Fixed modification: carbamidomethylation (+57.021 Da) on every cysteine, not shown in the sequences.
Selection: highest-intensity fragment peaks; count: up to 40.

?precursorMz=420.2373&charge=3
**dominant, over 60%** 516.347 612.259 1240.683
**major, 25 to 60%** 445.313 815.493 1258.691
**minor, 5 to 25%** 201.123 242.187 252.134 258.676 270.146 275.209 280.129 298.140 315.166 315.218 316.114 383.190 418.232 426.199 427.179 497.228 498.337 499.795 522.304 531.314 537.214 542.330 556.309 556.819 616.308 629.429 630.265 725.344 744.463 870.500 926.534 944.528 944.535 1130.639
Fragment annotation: 516.347 y5+; 612.259 b6-H2O+; 445.313 y4+; 1258.691 p+; 815.493 y8+; 926.534 y9-H2O+; 944.535 y9+; 744.463 y7+; 522.304 y10++; 630.265 b6+; 629.429 y6+; 556.819 y11-H2O++; 427.179 b4-NH3+; 275.209 y2+; 298.140 b3-NH3+; 725.344 b7-H2O+; 426.199 b4-H2O+; 258.676 y5++; 497.228 b5-H2O+; 315.218 y6++; 315.166 b3+; 1130.639 y11+; 242.187 internal-LK; 316.114 internal-EAD
Possible identities:
- QSVEADIAGLKK, very strong, 99%
Mods: none | Formula: C54H95N15O19 | Monoisotopic mass: 1257.6929 Da | Error: -2.2 ppm | Explained intensity: 72% | Observed mass: 1257.690 Da | Residues the ladder does not order: G9-L10

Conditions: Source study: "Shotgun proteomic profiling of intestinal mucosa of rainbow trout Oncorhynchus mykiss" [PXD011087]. The sample was taken from Oncorhynchus mykiss. The sample was digested using trypsin. MS/MS acquired on TripleTOF 5600.